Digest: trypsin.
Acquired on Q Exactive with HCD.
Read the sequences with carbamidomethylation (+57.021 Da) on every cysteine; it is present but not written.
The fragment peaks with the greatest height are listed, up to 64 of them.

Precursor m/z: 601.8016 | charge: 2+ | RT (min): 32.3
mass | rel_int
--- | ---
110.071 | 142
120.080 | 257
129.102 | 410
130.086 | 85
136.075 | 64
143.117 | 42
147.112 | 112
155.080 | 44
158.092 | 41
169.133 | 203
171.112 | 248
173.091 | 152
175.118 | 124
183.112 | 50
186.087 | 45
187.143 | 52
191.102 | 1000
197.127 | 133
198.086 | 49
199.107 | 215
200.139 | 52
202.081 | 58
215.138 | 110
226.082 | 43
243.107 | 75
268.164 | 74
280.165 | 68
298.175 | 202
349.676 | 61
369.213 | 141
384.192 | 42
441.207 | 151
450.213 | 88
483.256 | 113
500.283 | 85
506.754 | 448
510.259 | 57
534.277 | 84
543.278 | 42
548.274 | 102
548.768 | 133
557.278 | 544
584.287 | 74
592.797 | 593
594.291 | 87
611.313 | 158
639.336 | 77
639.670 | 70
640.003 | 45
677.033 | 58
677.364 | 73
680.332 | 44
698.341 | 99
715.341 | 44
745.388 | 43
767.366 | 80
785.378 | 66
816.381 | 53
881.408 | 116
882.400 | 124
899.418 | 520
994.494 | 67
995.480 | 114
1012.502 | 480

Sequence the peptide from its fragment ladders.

The precursor ion at m/z 601.8016 carries charge 2+, so its neutral mass is 1201.589 Da.

b series | from N-terminus | start H+ (1.007):
b2 199.107: +198.100 = a gap that could be P + T
b3 298.175: +99.068 = V
b4 369.213: +71.038 = A
b5 483.256: +114.043 = N
b6 611.313: +128.057 = Q
b7 698.341: +87.028 = S
b8 785.378: +87.037 = S
b9 899.418: +114.040 = N
b10 1012.502: +113.084 = L/I
Spacing between the final b ion and MH+ minus water: 172.08 = a gap that could be A + T

The steps fix [198.100 Da]VANQSSNL[172.08 Da], where a mass stands for residues that they leave open. I and L are not distinguished.

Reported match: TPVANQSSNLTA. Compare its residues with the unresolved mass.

- TP: calculated 198.100, observed 198.100
- TA: calculated 172.085, observed 172.08
The whole peptide comes to 1201.594 Da, against 1201.589 measured.

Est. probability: 98%
Fragment annotation: int AN-CO = 158.092 | int PV-CO = 169.133 | a2+ = 171.112 | y2-H2O+ = 173.091 | int AN = 186.087 | int LT-CO = 187.143 | y2+ = 191.102 | int PV = 197.127 | b2+ = 199.107 | int SN = 202.081 | int LT = 215.138 | int NQ = 243.107 | int PVA = 268.164 | b3-H2O+ = 280.165 | b3+ = 298.175 | b4+ = 369.213 | b5+ = 483.256 | precursor-H2O++ = 592.797 | b6-NH3+ = 594.291 | b6+ = 611.313 | b7-H2O+ = 680.332 | b7+ = 698.341 | b8-H2O+ = 767.366 | b8+ = 785.378 | y8-H2O+ = 816.381 | b9-H2O+ = 881.408 | b9-NH3+ = 882.400 | b9+ = 899.418 | b10-H2O+ = 994.494 | b10-NH3+ = 995.480 | b10+ = 1012.502